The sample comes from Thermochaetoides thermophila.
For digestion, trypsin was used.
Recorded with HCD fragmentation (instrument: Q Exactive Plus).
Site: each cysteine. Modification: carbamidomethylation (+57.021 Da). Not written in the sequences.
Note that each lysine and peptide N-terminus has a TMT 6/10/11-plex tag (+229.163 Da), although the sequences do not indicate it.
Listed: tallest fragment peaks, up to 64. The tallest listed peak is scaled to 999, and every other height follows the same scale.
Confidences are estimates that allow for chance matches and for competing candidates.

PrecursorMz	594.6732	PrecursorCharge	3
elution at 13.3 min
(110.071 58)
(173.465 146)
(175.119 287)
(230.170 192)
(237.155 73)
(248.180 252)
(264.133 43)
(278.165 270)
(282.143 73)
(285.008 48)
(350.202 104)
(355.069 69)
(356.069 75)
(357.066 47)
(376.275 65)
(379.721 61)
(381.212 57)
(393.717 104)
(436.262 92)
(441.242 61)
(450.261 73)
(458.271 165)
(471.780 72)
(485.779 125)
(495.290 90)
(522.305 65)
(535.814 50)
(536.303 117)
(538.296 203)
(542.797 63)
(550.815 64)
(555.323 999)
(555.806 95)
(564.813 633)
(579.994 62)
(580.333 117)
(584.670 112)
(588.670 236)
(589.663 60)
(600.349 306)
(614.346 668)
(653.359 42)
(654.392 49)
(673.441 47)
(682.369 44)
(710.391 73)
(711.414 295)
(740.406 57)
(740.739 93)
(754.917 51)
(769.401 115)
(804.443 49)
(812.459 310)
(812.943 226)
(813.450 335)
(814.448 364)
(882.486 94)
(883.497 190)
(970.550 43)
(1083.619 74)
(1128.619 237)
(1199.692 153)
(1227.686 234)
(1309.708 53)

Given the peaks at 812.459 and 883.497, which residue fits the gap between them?
Delta = 71.038; match: alanine (A) (residue mass 71.037).

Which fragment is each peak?
y1 = 175.119, cleaved tag = 230.170, b2^2 = 237.155, int. PPS-H2O = 264.133, y5^2 = 278.165, int. PPS = 282.143, b4^2 = 350.202, int. VPPS = 381.212, b5^2 = 393.717, y4-NH3 = 441.242, b6^2 = 450.261, y4 = 458.271, b7^2 = 485.779, b8^2 = 536.303, y5-NH3 = 538.296, y5 = 555.323, b9-H2O^2 = 555.806, b9^2 = 564.813, precursor-H2O^3 = 588.670, b10^2 = 614.346, y6 = 654.392, b4-NH3 = 682.369, y7 = 711.414, b13^2 = 754.917, b5-NH3 = 769.401, b14^2 = 804.443, y8 = 812.459, b6-NH3 = 882.486, y9 = 883.497, b7 = 970.550, y11 = 1083.619, b9 = 1128.619, a10 = 1199.692, b10 = 1227.686, y13 = 1309.708

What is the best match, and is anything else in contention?
SRPESLATGVPPSVR
Confidence in the match: almost certain, 99%

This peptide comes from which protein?
Coronin (CTHT_0070970, G0SFI7, Chaetomium thermophilum), residues 520 to 534.